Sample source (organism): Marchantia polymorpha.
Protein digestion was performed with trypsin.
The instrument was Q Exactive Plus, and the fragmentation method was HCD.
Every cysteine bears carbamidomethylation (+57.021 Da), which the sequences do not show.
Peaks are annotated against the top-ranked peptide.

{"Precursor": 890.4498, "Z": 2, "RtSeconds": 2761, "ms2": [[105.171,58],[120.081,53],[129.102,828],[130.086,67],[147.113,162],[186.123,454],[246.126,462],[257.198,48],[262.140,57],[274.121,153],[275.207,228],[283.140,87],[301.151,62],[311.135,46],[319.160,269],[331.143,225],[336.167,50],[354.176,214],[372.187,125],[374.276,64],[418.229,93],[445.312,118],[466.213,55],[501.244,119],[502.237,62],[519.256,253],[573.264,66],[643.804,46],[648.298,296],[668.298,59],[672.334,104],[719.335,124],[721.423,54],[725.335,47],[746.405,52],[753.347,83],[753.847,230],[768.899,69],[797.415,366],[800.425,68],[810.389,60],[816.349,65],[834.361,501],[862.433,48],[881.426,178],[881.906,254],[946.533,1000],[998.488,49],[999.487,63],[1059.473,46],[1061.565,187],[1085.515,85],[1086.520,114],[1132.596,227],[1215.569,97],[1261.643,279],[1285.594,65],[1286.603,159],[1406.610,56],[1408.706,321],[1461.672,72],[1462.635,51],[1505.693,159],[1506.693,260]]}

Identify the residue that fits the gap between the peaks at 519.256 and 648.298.
The distance between the peaks is 129.042, which fits the residue mass of glutamate (E), 129.043.

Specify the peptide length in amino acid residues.
16 amino acid residues.

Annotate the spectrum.
147.113 is y1 +K, 275.207 is y2 +K, 374.276 is y3 +V, 445.312 is y4 +A, 721.423 is y6 +FE, 946.533 is y8 +PQ, 1061.565 is y9 +D, 1132.596 is y10 +A, 1261.643 is y11 +E, 1408.706 is y12 +F, 768.899 is y13++ +K, 797.415 is y14++ +G, 372.187 is b4, 519.256 is b5 +F, 648.298 is b6 +E, 719.335 is b7 +A, 834.361 is b8 +D, 466.213 is b9++ +P, 1059.473 is b10 +Q, 668.298 is b12++ +FE, 1406.610 is b13 +A, 1505.693 is b14 +V, 753.347 is b14++, 129.102 is y1-H2O, 130.086 is y1-NH3, 257.198 is y2-H2O, 354.176 is b4-H2O, 501.244 is b5-H2O, 816.349 is b8-H2O, 186.123 is internal GK, 301.151 is internal DGK, 573.264 is internal PQFEA, 672.334 is internal PQFEAV, 120.081 is imm(F), 1506.693 is b14 iso1

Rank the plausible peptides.
ADGKFEADPQFEAVKK
Estimated confidence: 99%
Alternative assignments: none close